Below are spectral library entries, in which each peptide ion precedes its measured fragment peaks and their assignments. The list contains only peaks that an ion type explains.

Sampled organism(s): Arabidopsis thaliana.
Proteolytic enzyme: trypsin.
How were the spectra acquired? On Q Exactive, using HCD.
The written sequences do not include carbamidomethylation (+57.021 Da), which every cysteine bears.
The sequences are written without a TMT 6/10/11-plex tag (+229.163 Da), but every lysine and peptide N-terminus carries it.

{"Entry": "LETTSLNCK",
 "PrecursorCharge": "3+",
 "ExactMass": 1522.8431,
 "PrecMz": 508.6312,
 "productMz": [133.046, 230.174, 268.661, 315.265, 325.685, 343.260, 376.282, 444.311, 472.304, 536.315, 545.361, 555.341, 573.355, 633.332, 646.408, 650.359, 656.395, 674.402, 733.443, 743.424, 746.424, 761.438, 856.512],
 "i": [151, 999, 71, 116, 52, 322, 826, 112, 518, 592, 64, 162, 396, 509, 119, 540, 365, 364, 201, 604, 109, 579, 55],
 "ann": ["Imm-C(cam)", "tag ion", "y2^2+", "a1", "y3^2+", "b1", "y1", "a2", "b2", "y2", "a3", "b3-H2O", "b3", "y3-NH3", "a4", "y3", "b4-H2O", "b4", "a5", "b5-H2O", "y4-NH3", "b5", "b6-H2O"]}
Confidence: high